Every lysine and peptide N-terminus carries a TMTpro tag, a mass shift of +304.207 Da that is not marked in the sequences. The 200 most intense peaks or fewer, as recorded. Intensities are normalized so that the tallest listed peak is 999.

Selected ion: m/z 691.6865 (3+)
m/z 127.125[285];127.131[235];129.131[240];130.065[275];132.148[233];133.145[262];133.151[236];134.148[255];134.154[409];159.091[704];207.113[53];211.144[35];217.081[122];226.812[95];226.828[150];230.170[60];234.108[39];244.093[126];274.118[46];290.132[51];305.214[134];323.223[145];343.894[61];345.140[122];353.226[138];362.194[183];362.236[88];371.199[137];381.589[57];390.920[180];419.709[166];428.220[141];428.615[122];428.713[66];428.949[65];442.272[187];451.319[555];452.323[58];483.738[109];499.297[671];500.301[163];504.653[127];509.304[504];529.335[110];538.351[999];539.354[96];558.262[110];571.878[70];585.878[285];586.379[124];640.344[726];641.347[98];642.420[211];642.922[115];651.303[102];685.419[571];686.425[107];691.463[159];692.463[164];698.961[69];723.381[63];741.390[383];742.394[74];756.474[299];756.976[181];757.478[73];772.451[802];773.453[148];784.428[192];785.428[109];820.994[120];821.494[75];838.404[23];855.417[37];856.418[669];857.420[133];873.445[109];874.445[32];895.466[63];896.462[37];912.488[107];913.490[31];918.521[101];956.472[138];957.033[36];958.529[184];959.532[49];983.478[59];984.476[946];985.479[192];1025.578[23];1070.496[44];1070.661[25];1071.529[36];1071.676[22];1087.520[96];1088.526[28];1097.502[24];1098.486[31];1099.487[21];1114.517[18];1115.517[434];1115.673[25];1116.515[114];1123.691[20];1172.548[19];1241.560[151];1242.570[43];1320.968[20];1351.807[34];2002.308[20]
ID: GFMTDQMWSFSK [0.99]
Molecular formula: C82[13C]14H143N17[15N]4O25S2; Source protein: Nucleotide-utilizing enzyme (cinA, Q6MNP3); Organism: Bdellovibrio bacteriovorus; Measured neutral mass: 2072.038 Da
Matched peaks: y2 538.351, b6 984.476, y4 772.451, b3 640.344, W immonium 159.091, b5 856.418, y3 685.419, y1 451.319, b2 509.304, b7 1115.517, reporter 134.154, b4 741.390, reporter 127.125, reporter 133.145, reporter 134.148, reporter 129.131, reporter 133.151, reporter 127.131, reporter 132.148, b6 M+1 985.479, y5 958.529, y4 M+1 773.453, cleaved tag 305.214, b5 M+1 857.420, int(DQ) 244.093, int(TDQ) 345.140, int(TD) 217.081, b7 M+1 1116.515, y3 M+1 686.425, b3 M+1 641.347, y2 M+1 539.354, a7 1087.520, b1 362.236, b4 M+1 742.394, b4-H2O 723.381, y1 M+1 452.323, y5 M+1 959.532, int(WS) 274.118, b7-NH3 1098.486, a7 M+1 1088.526, b7-H2O 1097.502, b5-H2O 838.404, b7-NH3 M+1 1099.487

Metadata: The material is from Bdellovibrio bacteriovorus HD100. Proteins were proteolysed with trypsin. Run on Orbitrap Fusion Lumos.